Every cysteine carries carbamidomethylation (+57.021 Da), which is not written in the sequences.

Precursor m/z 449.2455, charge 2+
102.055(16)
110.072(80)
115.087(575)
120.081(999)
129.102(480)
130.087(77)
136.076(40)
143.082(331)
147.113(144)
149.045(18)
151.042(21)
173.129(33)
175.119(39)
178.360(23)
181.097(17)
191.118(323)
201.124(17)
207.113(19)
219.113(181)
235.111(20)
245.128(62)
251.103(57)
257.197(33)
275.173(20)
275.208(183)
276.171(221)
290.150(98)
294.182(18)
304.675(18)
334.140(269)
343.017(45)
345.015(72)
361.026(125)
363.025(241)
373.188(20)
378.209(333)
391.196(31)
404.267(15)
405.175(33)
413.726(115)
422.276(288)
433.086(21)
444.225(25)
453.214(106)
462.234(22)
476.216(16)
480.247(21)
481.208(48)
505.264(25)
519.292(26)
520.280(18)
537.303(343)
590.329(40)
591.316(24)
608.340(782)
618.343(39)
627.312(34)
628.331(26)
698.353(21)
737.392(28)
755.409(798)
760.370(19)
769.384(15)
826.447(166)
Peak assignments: [(147.113, "y1 +K"), (275.208, "y2 +K"), (422.276, "y3 +F"), (537.303, "y4 +D"), (608.340, "y5 +A"), (304.675, "y5^2"), (755.409, "y6 +F"), (378.209, "y6^2"), (826.447, "y7 +A"), (413.726, "y7^2"), (143.082, "b2 +AA"), (290.150, "b3 +F"), (476.216, "b5 +AD"), (129.102, "y1-H2O"), (130.087, "y1-NH3"), (257.197, "y2-H2O"), (404.267, "y3-H2O"), (519.292, "y4-H2O"), (520.280, "y4-NH3"), (590.329, "y5-H2O"), (591.316, "y5-NH3"), (737.392, "y6-H2O"), (115.087, "a2"), (191.118, "internal-AF-CO"), (219.113, "internal-AF"), (276.171, "internal-FK"), (334.140, "internal-FAD"), (405.175, "internal-AFAD"), (462.234, "internal-ADFK"), (481.208, "internal-FADF"), (120.081, "F immonium")]
Ranked matches:
1. AAFADFKK: 0.99
Monoisotopic mass: 896.4756 Da; Mass error: +0.9 ppm; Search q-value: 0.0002; Protein match: Outer membrane protein assembly factor BamD (bamD, Q9KU21); Position in protein: 140-147; Organism: Vibrio cholerae; Precursor neutral mass: 896.476 Da; Order taken from the database: none
Looks chimeric with: NYITEAGK (2+), giving y3 275.173, b3 391.196, y5 505.264, y6 618.343

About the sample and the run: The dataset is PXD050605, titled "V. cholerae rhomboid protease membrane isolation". The origin of the sample is Vibrio cholerae O1 biovar El Tor str. N16961. Conditions of this sample: strain: N16961; material: membrane fraction; fraction: gel band 10. Cleaved with trypsin. Data were collected on Orbitrap Fusion Lumos.